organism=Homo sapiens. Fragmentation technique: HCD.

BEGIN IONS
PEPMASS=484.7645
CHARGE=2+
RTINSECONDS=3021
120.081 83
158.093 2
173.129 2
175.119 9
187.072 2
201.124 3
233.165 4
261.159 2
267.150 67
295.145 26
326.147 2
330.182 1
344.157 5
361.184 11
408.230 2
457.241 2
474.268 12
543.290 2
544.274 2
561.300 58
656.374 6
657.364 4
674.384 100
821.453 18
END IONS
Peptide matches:
1. FFLSLGER, 0.99
Elemental formula: C46H69N11O12
Mass error: +1.8 ppm
Matched intensity: 99%
Backbone bonds with an ion: 6 of 7
Protein: Cyclin-dependent kinase 16 (CDK16, Q00536)
Location: 445-452
Order not shown by the fragments: G6-E7
Assigned peaks:
674.384	y6
120.081	imm F
267.150	a2
561.300	y5
295.145	b2
821.453	y7
474.268	y4
361.184	y3
175.119	y1
656.374	y6-H2O
344.157	y3-NH3
657.364	y6-NH3
233.165	int(FL-CO)
201.124	int(LS)
544.274	y5-NH3
457.241	y4-NH3
173.129	int(LS-CO)
158.093	y1-NH3
408.230	b3
261.159	int(FL)
543.290	y5-H2O
187.072	int(GE)